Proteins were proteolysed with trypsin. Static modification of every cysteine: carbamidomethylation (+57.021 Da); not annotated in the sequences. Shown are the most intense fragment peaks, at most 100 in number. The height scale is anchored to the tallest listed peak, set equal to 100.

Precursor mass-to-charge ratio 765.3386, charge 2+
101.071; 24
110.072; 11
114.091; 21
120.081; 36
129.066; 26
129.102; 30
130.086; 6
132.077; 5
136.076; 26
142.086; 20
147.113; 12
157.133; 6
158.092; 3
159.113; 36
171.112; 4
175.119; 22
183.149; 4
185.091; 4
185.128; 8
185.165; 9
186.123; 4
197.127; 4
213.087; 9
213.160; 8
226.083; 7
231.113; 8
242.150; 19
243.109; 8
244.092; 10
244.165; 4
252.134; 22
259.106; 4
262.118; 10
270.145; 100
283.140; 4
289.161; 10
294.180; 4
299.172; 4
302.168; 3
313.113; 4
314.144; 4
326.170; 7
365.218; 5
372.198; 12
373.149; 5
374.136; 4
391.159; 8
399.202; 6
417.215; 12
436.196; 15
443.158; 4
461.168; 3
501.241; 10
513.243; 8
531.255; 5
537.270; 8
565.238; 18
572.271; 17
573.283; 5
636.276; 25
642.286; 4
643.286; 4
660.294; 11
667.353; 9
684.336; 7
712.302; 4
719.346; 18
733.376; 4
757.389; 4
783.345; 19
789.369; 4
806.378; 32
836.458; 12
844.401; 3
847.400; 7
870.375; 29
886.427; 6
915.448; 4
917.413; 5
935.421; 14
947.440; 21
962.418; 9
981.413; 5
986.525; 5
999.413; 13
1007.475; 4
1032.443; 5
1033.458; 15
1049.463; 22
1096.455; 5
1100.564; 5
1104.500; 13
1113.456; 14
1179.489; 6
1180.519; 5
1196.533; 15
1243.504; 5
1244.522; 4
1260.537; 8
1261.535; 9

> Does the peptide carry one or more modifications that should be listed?
Yes, modified as follows: formylation on the N-terminus and oxidation on M10.

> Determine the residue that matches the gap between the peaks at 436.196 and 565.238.
Peak-to-peak difference 129.042; matches glutamate (E), residue mass 129.043.

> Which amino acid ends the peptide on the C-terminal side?
Arginine (R)

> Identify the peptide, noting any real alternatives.
1. [Formyl]-IQFNESFAEM[Oxidation]NR, probability 85%

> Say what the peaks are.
[(175.119, "y1"), (289.161, "y2"), (436.196, "y3"), (565.238, "y4"), (636.276, "y5"), (783.345, "y6"), (870.375, "y7"), (999.413, "y8"), (1113.456, "y9"), (1260.537, "y10"), (142.086, "b1"), (270.145, "b2"), (417.215, "b3"), (531.255, "b4"), (660.294, "b5"), (158.092, "y1-NH3"), (372.198, "y3-CH4SO"), (501.241, "y4-CH4SO"), (719.346, "y6-CH4SO"), (806.378, "y7-CH4SO"), (935.421, "y8-CH4SO"), (981.413, "y8-H2O"), (1049.463, "y9-CH4SO"), (1196.533, "y10-CH4SO"), (1243.504, "y10-NH3"), (252.134, "b2-H2O"), (399.202, "b3-H2O"), (513.243, "b4-H2O"), (642.286, "b5-H2O"), (114.091, "a1"), (242.150, "a2"), (226.083, "int. NE-H2O"), (244.092, "int. NE"), (262.118, "int. FN"), (373.149, "int. FNE-H2O"), (391.159, "int. FNE"), (101.071, "immonium Q"), (120.081, "immonium F"), (1261.535, "y10 iso1")]

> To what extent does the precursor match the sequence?
Calculated m/z: 765.3381; error: +0.7 ppm.

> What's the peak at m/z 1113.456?
That's y9 at m/z 1113.456, in other words the last 9 residues (NESFAEMNR), charge 1+.